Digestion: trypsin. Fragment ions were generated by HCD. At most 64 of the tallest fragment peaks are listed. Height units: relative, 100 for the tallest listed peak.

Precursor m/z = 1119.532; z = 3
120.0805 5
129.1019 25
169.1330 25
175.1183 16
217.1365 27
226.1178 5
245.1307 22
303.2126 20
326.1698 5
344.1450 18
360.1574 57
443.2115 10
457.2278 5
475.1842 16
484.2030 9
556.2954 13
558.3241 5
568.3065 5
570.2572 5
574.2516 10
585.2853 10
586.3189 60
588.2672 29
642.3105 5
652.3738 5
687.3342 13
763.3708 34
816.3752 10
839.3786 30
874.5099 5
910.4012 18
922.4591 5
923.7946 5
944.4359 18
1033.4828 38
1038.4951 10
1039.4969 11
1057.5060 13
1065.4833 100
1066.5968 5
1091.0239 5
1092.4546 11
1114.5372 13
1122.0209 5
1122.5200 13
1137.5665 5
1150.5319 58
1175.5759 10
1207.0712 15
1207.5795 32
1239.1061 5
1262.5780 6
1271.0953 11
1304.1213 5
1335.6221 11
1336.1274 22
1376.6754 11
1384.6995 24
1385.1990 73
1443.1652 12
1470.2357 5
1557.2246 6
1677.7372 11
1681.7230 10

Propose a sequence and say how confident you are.
LMDLDVEQLGIPEQEYSC[Carbamidomethyl]VVKM[Oxidation]PSGEFAR
Confidence in the match: 99%

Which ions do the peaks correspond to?
m/z 175.1183: y1
m/z 763.3708: y7
m/z 910.4012: y8
m/z 1038.4951: y9
m/z 1137.5665: y10
m/z 1065.4833: y18++
m/z 1122.0209: y19++
m/z 1150.5319: y20++
m/z 1207.0712: y21++
m/z 1271.0953: y22++
m/z 1335.6221: y23++
m/z 245.1307: b2
m/z 360.1574: b3
m/z 588.2672: b5
m/z 687.3342: b6
m/z 816.3752: b7
m/z 944.4359: b8
m/z 1057.5060: b9
m/z 1114.5372: b10
m/z 1033.4828: y18-CH4SO++
m/z 1239.1061: y22-CH4SO++
m/z 1262.5780: y22-NH3++
m/z 570.2572: b5-H2O
m/z 1039.4969: b9-H2O
m/z 217.1365: a2
m/z 344.1450: DLD internal
m/z 443.2115: DLDV internal
m/z 457.2278: LDVE internal
m/z 475.1842: MDLD internal
m/z 484.2030: PEQE internal
m/z 120.0805: imm(F)
m/z 1122.5200: y19++ iso1
m/z 1207.5795: y21++ iso1
m/z 1336.1274: y23++ iso1